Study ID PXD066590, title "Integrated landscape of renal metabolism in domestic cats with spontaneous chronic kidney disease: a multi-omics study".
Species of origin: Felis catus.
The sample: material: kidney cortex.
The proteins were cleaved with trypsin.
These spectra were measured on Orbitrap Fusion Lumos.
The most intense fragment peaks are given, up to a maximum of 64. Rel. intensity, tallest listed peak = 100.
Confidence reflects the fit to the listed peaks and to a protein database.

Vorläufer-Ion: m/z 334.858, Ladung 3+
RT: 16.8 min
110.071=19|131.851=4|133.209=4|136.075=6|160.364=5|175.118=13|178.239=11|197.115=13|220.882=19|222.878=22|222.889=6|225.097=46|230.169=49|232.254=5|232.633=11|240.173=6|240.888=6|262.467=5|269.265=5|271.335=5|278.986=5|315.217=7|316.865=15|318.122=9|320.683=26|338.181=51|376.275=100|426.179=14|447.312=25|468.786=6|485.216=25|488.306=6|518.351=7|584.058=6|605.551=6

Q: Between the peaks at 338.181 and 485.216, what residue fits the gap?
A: Difference 147.035, in line with methionine (M) with oxidation (residue mass 147.035).

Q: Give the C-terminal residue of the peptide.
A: Lysine [K].

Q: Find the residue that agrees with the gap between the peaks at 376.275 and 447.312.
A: The gap comes to 71.037. The residue that fits is alanine (A), residue mass 71.037.

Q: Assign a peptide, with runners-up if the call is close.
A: SHIM[Oxidation]AAK[TMT6plex]
Assignment confidence: very strong

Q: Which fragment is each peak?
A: 110.071 [immonium H], 225.097 [b2], 230.169 [cleaved tag], 338.181 [b3], 376.275 [y1], 447.312 [y2], 485.216 [b4], 518.351 [y3]

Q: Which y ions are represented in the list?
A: y1, y2 and y3.

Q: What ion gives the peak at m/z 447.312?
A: That peak, m/z 447.312, is y2: the last 2 residues (AK), charge 1+.